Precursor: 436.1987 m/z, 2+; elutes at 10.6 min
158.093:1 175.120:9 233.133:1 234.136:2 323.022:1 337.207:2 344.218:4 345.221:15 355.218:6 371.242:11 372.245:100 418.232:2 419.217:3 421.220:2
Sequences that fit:
#1 GSSQSSYR (low)
Observed mass: 870.383 Da
Ion assignments:
158.093 1 y1-NH3
175.120 9 y1
233.133 1 none
234.136 2 none
323.022 1 none
337.207 2 none
344.218 4 none
345.221 15 none
355.218 6 none
371.242 11 none
372.245 100 none
418.232 2 none
419.217 3 none
421.220 2 none

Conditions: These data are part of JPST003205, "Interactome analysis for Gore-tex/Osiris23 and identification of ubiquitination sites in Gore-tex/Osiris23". The sample was prepared from Drosophila melanogaster. Proteins were cut into peptides with trypsin.